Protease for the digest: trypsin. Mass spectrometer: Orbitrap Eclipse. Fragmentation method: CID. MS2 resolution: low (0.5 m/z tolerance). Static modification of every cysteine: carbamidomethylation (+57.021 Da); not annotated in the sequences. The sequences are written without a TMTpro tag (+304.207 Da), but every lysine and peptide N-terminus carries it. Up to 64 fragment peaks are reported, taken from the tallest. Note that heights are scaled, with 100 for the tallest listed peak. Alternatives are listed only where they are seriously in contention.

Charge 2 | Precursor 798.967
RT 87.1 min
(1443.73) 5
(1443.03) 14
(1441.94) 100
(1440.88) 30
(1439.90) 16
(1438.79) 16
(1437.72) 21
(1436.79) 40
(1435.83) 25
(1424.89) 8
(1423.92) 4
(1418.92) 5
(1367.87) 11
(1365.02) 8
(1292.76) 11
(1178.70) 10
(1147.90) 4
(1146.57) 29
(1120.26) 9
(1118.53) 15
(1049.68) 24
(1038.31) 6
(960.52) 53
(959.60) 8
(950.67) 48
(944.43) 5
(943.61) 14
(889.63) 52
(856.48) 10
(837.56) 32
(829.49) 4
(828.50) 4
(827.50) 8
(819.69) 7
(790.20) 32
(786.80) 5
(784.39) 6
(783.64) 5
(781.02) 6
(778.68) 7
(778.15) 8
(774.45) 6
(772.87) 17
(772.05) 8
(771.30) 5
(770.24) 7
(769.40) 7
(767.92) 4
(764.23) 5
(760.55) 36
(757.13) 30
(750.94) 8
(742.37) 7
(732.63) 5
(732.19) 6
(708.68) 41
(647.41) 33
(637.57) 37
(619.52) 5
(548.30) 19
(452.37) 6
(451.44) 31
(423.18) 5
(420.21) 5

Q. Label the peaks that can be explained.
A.
b6 960.52
y6 950.67
y3 637.57
b4 760.55
b3 647.41
precursor-H2O++ 790.20
y5 837.56
y1 451.44
b8 1146.57
b6-NH3 943.61
y8 1178.70
y1 isotope 452.37
b6-NH3 isotope 944.43

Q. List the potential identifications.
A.
1) NMPLSLGEK (98%)

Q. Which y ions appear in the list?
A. y1, y3, y5, y6 and y8.